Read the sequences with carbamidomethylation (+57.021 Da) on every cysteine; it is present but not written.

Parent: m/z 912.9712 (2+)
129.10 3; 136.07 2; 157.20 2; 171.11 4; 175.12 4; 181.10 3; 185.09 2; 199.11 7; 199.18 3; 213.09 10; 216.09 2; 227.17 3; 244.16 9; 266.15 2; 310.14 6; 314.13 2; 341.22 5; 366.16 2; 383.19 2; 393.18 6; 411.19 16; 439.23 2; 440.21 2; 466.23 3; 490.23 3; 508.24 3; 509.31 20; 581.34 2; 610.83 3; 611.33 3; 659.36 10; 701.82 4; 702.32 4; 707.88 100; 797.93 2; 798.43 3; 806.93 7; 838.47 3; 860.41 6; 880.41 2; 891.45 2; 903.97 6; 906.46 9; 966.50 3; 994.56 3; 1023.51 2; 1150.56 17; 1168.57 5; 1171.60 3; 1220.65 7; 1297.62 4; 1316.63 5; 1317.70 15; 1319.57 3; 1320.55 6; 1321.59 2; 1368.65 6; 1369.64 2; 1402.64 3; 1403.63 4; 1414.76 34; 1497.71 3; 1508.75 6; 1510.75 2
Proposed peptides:
1) PDPTPPPEGVSLEPPAPK [99%]
Modifications: none; Chemical formula: C83H129N19O27; Observed mass: 1823.928 Da; Specificity: one end was not made by the enzyme; Stretches of unproven order: P1-D2, P7-E8, G9-V10, S11-E13, P17-K18
Peak identities:
129.10 3 = ?; 136.07 2 = ?; 157.20 2 = ?; 171.11 4 = ?; 175.12 4 = ?; 181.10 3 = int PT-H2O; 185.09 2 = a2; 199.11 7 = int PT; 199.18 3 = ?; 213.09 10 = b2; 216.09 2 = ?; 227.17 3 = ?; 244.16 9 = y2; 266.15 2 = ?; 310.14 6 = b3; 314.13 2 = int DPT; 341.22 5 = ?; 366.16 2 = ?; 383.19 2 = a4; 393.18 6 = b4-H2O; 411.19 16 = b4; 439.23 2 = ?; 440.21 2 = ?; 466.23 3 = ?; 490.23 3 = b5-H2O; 508.24 3 = b5; 509.31 20 = y5; 581.34 2 = ?; 610.83 3 = y12++; 611.33 3 = y12++ 13C; 659.36 10 = y13++; 701.82 4 = ?; 702.32 4 = ?; 707.88 100 = y14++; 797.93 2 = y16-H2O++; 798.43 3 = y16-NH3++; 806.93 7 = y16++; 838.47 3 = y8; 860.41 6 = ?; 880.41 2 = ?; 891.45 2 = ?; 903.97 6 = precursor-H2O++; 906.46 9 = ?; 966.50 3 = ?; 994.56 3 = y10; 1023.51 2 = ?; 1150.56 17 = ?; 1168.57 5 = ?; 1171.60 3 = ?; 1220.65 7 = y12; 1297.62 4 = ?; 1316.63 5 = b13; 1317.70 15 = y13; 1319.57 3 = ?; 1320.55 6 = ?; 1321.59 2 = ?; 1368.65 6 = ?; 1369.64 2 = ?; 1402.64 3 = ?; 1403.63 4 = ?; 1414.76 34 = y14; 1497.71 3 = ?; 1508.75 6 = ?; 1510.75 2 = b15

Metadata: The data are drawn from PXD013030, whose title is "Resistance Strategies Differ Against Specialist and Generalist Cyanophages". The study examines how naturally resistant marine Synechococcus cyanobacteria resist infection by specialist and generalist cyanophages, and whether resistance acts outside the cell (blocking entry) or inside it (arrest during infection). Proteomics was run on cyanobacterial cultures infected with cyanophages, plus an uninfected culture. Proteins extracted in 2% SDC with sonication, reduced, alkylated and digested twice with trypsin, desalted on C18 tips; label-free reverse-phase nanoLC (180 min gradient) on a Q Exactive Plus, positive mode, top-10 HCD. Sample conditions: organism: Synechococcus; treatment: cyanophage infection. Peptides were produced with trypsin as the protease. Acquired with HCD fragmentation.